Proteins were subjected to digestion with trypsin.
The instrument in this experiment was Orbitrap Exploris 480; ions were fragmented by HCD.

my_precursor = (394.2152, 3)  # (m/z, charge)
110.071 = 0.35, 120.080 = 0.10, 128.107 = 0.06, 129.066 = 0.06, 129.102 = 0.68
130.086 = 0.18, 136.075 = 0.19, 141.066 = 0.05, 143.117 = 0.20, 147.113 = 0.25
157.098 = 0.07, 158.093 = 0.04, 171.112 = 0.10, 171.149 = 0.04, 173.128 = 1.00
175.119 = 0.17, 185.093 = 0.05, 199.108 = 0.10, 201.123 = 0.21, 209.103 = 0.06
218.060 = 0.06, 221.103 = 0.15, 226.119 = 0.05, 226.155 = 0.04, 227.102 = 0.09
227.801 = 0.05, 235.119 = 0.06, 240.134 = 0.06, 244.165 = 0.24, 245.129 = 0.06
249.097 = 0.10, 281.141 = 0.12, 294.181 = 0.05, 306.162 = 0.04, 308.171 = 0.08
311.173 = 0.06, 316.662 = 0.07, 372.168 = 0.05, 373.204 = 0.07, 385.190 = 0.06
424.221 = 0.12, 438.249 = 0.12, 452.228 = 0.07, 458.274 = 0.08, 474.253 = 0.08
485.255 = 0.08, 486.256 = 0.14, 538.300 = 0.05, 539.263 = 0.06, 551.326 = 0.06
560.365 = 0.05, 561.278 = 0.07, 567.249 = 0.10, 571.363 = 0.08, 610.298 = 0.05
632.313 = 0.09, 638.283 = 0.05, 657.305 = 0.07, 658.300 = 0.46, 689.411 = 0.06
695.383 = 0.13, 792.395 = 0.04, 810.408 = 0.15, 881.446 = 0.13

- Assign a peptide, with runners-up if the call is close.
  TVVADGSLGHPK - confident

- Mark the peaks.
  [(110.071, "imm(H)"), (129.102, "y1-H2O"), (130.086, "y1-NH3"), (147.113, "y1"), (173.128, "a2"), (201.123, "b2"), (226.155, "y2-H2O"), (244.165, "y2"), (308.171, "int LGH"), (311.173, "y6-NH3²⁺"), (438.249, "y4"), (486.256, "b5"), (551.326, "y5"), (695.383, "y7"), (792.395, "y8-H2O"), (810.408, "y8"), (881.446, "y9")]

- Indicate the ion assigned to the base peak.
  m/z 173.128 is a2: the first 2 residues (TV), charge 1+, minus CO.

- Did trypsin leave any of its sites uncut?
  None.

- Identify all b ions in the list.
  b2 and b5.

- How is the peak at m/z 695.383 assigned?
  The peak at m/z 695.383 is y7: the last 7 residues (GSLGHPK), charge 1+.